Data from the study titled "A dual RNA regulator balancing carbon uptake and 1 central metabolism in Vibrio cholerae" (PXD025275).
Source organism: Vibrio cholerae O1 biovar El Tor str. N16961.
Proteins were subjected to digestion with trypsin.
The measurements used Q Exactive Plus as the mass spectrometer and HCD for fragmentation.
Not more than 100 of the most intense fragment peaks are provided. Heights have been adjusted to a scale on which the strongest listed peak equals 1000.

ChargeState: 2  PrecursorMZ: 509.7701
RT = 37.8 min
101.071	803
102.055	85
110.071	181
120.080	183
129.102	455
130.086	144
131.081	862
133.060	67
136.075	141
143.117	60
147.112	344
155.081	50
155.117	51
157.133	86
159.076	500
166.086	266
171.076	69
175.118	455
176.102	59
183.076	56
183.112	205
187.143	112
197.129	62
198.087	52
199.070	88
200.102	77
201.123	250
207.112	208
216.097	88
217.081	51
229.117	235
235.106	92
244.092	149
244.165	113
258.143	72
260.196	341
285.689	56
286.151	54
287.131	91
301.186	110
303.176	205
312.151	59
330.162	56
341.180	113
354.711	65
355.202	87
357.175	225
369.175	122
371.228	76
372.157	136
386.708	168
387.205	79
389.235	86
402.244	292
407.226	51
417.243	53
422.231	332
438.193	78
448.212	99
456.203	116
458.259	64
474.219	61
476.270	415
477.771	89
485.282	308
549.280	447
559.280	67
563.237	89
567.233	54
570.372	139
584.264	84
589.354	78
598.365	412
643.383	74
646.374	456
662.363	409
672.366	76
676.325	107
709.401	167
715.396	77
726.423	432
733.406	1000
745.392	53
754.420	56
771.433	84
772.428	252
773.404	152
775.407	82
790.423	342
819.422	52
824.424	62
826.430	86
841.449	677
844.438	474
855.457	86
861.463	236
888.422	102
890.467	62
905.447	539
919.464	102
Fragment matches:
175.12 y1+ +R
303.18 y2+ +Q
402.24 y3+ +V
549.28 y4+ +M[Oxidation]
662.36 y5+ +L
790.42 y6+ +Q
905.45 y7+ +D
229.12 b2+ +ID
357.18 b3+ +Q
286.15 y2-NH3+
485.28 y4-CH4SO+
598.37 y5-CH4SO+
726.42 y6-CH4SO+
387.21 y6-NH3++
841.45 y7-CH4SO+
888.42 y7-NH3+
201.12 a2+
477.77 precursor-CH4SO++
101.07 imm. Q
Suggested sequence: IDQLM[Oxidation]VQR 99%
Modifications: oxidation on M5 | Chemical formula: C42H75N13O14S | Calculated monoisotopic mass: 1017.5277 Da | Cleavages seen: 7 of 7 | Protein: Putative beta-barrel assembly-enhancing protease (VC_2164, Q9KQ40) | Protein positions: 470-477 | Measured neutral mass: 1017.526 Da